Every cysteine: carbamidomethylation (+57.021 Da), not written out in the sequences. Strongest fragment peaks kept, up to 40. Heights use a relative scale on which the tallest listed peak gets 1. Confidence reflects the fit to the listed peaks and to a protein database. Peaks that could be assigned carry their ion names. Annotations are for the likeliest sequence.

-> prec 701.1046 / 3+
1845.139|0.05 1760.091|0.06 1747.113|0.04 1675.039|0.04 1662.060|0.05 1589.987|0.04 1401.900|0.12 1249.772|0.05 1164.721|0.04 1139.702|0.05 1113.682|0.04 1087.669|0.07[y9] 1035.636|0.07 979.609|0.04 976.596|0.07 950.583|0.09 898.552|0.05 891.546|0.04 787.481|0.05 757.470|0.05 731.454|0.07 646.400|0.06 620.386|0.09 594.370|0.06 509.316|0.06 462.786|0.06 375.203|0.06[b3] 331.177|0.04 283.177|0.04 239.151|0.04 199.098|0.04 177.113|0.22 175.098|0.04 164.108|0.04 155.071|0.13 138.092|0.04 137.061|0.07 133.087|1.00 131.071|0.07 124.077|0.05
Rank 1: LFNKAKVNVNLLIFLLNK
Match probability: 0.60
Runners-up: nothing close

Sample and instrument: The sample was obtained from Homo sapiens. Proximity-labelling proteomics to find proteins interacting with the Kv1.3 potassium channel in Jurkat T cells. TurboID was fused to the N or C terminus of Kv1.3, or to a C-terminal fusion lacking the PDZ-binding motif, and stably expressed. Biotinylated proteins (streptavidin pull-down) and whole-cell proteomes were compared with untransduced control cells (n=3 per group). Sample details: strain: Jurkat clone E6-1; material: cells; medium: RPMI-1640 with 10% FBS. Proteolysis: trypsin. Spectra were acquired on Q Exactive. Peaks come from MaxQuant's processed lists, in which most multiply charged fragments are given as 1+.